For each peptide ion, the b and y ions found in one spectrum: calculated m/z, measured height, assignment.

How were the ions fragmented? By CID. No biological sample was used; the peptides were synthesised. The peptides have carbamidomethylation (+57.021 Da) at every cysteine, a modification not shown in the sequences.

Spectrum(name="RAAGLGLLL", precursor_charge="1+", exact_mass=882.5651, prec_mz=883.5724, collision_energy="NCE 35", peaks=[(752.478, 1000, "b8"), (639.394, 309, "b7"), (526.310, 145, "b6"), (469.288, 109, "b5"), (356.204, 69, "b4"), (727.471, 62, "y8"), (299.183, 55, "b3"), (585.397, 28, "y6"), (656.434, 26, "y7"), (528.376, 7, "y5"), (415.292, 5, "y4"), (358.270, 4, "y3")])

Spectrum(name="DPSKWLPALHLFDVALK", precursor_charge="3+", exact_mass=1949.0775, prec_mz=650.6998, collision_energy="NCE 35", peaks=[(612.361, 1000, "y11^2"), (761.943, 138, "y13^2"), (805.482, 79, "y7"), (573.309, 72, "b10^2"), (692.398, 63, "y6"), (471.774, 58, "y8^2"), (430.302, 52, "y4"), (760.898, 51, "b13^2"), (845.951, 43, "b15^2"), (668.903, 39, "y12^2"), (869.506, 35, "y15^2"), (703.385, 33, "b12^2"), (1008.551, 32, "b9"), (942.541, 28, "y8"), (629.851, 25, "b11^2"), (902.493, 24, "b16^2"), (825.990, 16, "y14^2"), (727.377, 15, "b6"), (1223.715, 13, "y11"), (528.316, 12, "y9^2"), (545.329, 11, "y5"), (300.119, 11, "b3"), (428.214, 11, "b4"), (895.467, 11, "b8"), (260.197, 10, "y2"), (810.433, 9, "b14^2"), (563.835, 9, "y10^2"), (504.779, 5, "b9^2"), (448.237, 5, "b8^2"), (331.234, 4, "y3"), (1055.625, 3, "y9"), (213.087, 3, "b2"), (1126.662, 3, "y10"), (918.033, 1, "y16^2"), (824.430, 1, "b7"), (273.168, 1, "y5^2"), (1336.799, 1, "y12"), (403.245, 1, "y7^2"), (1145.610, 1, "b10"), (364.192, 1, "b6^2"), (1522.878, 1, "y13"), (1258.694, 1, "b11"), (1619.858, 1, "b14"), (1520.790, 1, "b13")])

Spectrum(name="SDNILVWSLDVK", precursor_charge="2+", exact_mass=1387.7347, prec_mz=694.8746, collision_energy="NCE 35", peaks=[(747.404, 1000, "y6"), (959.556, 802, "y8"), (846.472, 607, "y7"), (642.346, 531, "b6"), (561.324, 461, "y5"), (543.277, 305, "b5"), (828.425, 267, "b7"), (430.193, 228, "b4"), (361.208, 193, "y3"), (1028.541, 145, "b9"), (474.292, 130, "y4"), (1242.636, 103, "b11"), (915.457, 101, "b8"), (1143.568, 91, "b10"), (317.109, 79, "b3"), (246.181, 59, "y2"), (1072.640, 53, "y9"), (593.845, 50, "y10^2"), (1186.683, 28, "y10"), (651.359, 12, "y11^2"), (203.066, 5, "b2"), (480.282, 4, "y8^2"), (536.824, 3, "y9^2"), (374.205, 3, "y6^2")])

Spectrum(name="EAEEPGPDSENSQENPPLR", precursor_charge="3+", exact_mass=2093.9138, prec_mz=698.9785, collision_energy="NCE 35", peaks=[(818.882, 1000, "y15^2"), (482.309, 518, "y4"), (459.172, 253, "b4"), (596.352, 227, "y5"), (592.289, 175, "y10^2"), (613.246, 132, "b6"), (241.658, 127, "y4^2"), (725.394, 123, "y6"), (1155.444, 120, "b11"), (635.805, 115, "y11^2"), (883.403, 99, "y16^2"), (1041.401, 76, "b10"), (912.358, 76, "b9"), (853.453, 61, "y7"), (330.130, 61, "b3"), (427.230, 59, "y7^2"), (825.326, 59, "b8"), (385.256, 50, "y3"), (940.485, 48, "y8"), (770.355, 45, "y14^2"), (741.845, 40, "y13^2"), (556.225, 40, "b5"), (1613.620, 28, "b15"), (298.679, 27, "y5^2"), (710.299, 26, "b7"), (1242.476, 26, "b12"), (288.203, 25, "y2"), (363.201, 19, "y6^2"), (1054.528, 18, "y9"), (1370.534, 16, "b13"), (983.443, 15, "y18^2"), (1183.570, 12, "y10"), (1499.577, 11, "b14"), (693.318, 9, "y12^2"), (201.087, 7, "b2"), (1482.682, 1, "y13")])

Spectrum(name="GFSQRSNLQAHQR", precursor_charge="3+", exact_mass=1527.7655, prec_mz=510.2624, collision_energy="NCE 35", peaks=[(662.845, 1000, "y11^2"), (663.321, 1000, "b6"), (440.236, 243, "y3"), (639.332, 229, "y5"), (619.329, 144, "y10^2"), (303.178, 121, "y2"), (445.728, 115, "b8^2"), (613.805, 112, "b11^2"), (555.300, 95, "y9^2"), (777.364, 84, "b7"), (477.249, 80, "y8^2"), (376.712, 67, "y6^2"), (890.448, 52, "b8"), (677.834, 50, "b12^2"), (205.097, 48, "b2"), (433.733, 45, "y7^2"), (256.140, 40, "y4^2"), (175.119, 38, "y1"), (545.275, 37, "b10^2"), (752.416, 33, "y6"), (576.289, 33, "b5"), (220.622, 33, "y3^2"), (1089.544, 29, "b10"), (1018.506, 27, "b9"), (389.186, 23, "b7^2"), (292.129, 22, "b3"), (320.170, 18, "y5^2"), (736.379, 14, "y12^2"), (511.274, 9, "y4"), (332.164, 6, "b6^2"), (420.188, 5, "b4"), (509.757, 4, "b9^2"), (866.459, 2, "y7")])